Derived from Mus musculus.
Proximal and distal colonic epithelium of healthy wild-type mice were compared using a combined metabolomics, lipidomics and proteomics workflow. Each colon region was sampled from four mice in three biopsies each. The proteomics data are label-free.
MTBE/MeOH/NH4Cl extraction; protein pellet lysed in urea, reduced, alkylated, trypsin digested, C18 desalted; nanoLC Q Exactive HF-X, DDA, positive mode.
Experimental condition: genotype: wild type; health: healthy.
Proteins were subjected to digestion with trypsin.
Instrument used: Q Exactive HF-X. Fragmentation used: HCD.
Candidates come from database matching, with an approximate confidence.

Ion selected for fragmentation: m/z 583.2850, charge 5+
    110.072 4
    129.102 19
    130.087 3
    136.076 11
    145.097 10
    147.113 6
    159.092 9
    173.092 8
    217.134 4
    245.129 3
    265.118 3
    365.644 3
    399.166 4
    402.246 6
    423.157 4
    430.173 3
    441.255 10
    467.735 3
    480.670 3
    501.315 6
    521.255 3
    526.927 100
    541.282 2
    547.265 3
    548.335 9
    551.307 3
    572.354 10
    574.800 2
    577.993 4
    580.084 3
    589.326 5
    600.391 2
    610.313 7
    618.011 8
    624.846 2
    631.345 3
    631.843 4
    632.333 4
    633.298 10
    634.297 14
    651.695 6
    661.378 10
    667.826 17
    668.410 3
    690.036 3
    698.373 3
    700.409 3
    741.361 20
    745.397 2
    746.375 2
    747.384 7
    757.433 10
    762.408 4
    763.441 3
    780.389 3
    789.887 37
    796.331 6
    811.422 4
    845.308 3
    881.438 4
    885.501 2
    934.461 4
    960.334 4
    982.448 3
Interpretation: YEHANDDDTSLKSDPEGEKIHTGLLK
Confidence in the match: 90%
Mods: none | Molecular formula: C124H194N34O47 | Explained intensity: 27% | Cleavages seen: 11 of 25 | From protein: Pyridoxal-dependent decarboxylase domain-containing protein 1 (Pdxdc1, Q99K01) | Location: 525-550 | Organism: Mus musculus | Stretches of unproven order: Y1-H3, A4-D6, S10-L11, S13-D14, P15-E16, G17-I20, H21-L25
Matched peaks:
imm(H): 110.072
y1-H2O: 129.102
y1-NH3: 130.087
imm(Y): 136.076
y1: 147.113
a2: 265.118
b6(2+): 365.644
b7(2+): 423.157
b3: 430.173
y12(3+): 441.255
b8(2+): 480.670
y10(2+): 548.335
y15(3+): 551.307
y17(3+): 618.011
y18(3+): 651.695
y12(2+): 661.378
y6: 668.410
y19(3+): 690.036
y14(2+): 762.408
b14(2+): 796.331
b7: 845.308
b8: 960.334
Probably co-isolated: KKPFVYTQGQAVLNR (3+), giving y3 402.246, y4 501.315, y5 572.354, b5 600.391, y6 700.409, y7 757.433